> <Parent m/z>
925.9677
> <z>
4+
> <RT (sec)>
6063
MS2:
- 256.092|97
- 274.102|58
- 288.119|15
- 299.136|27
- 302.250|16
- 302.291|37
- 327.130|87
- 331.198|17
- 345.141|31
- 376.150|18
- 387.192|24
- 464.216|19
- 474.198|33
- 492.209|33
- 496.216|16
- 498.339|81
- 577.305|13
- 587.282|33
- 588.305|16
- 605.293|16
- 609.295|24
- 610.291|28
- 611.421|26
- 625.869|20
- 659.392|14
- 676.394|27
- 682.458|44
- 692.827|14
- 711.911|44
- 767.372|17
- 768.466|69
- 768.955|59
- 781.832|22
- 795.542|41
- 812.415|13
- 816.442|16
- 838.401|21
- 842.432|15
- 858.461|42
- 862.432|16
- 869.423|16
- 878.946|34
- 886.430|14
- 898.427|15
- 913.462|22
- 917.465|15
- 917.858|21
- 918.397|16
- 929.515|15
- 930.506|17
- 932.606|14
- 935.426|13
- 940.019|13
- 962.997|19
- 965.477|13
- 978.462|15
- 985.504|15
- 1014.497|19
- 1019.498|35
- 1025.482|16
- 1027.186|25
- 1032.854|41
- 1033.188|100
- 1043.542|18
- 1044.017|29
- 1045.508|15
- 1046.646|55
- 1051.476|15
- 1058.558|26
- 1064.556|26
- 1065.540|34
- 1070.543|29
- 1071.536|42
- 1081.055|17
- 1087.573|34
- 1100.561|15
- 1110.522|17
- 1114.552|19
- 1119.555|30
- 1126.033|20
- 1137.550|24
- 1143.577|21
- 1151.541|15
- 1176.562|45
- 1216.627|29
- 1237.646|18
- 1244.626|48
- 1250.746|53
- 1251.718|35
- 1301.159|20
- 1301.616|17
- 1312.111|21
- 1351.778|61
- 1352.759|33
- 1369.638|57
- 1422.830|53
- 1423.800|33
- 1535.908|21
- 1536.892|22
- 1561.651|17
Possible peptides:
* DGTAFLGSVDHIGTC(+57.02)YEDNILATGFGGHLALPILR - high, 99%
Modified residues: carbamidomethylation on C15; Calculated mass: 3699.8355 Da; Protein match: Proteasome subunit beta (Psb4, D8LRR1); Species: Ectocarpus siliculosus
Matched peaks: 1033.188: y29+++ M+1 | 256.092: b3-H2O | 327.130: b4-H2O | 498.339: y4 | 768.466: y15++ | 1351.778: y13 | 274.102: b3 | 1046.646: y10 | 1250.746: y12 | 1422.830: y14 | 1244.626: y23++ | 711.911: y14++ | 682.458: y6 | 795.542: y7 | 1032.854: y29+++ | 474.198: b5-H2O | 587.282: b6-H2O | 492.209: b5 | 345.141: b4 | 1119.555: y31+++ | 1070.543: y30+++ | 676.394: y13++ | 611.421: y5 | 913.462: y25+++ | 1535.908: y15 | 625.869: y12++ | 1301.159: y24++ | 464.216: a5 | 605.293: b6 | 932.606: y8

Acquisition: This sample is of Ectocarpus siliculosus origin. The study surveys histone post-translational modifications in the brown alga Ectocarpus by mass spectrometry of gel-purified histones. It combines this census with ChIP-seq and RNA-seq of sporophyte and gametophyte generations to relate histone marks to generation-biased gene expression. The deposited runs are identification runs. Protease for the digest: trypsin. Acquisition: HCD on Q Exactive HF-X.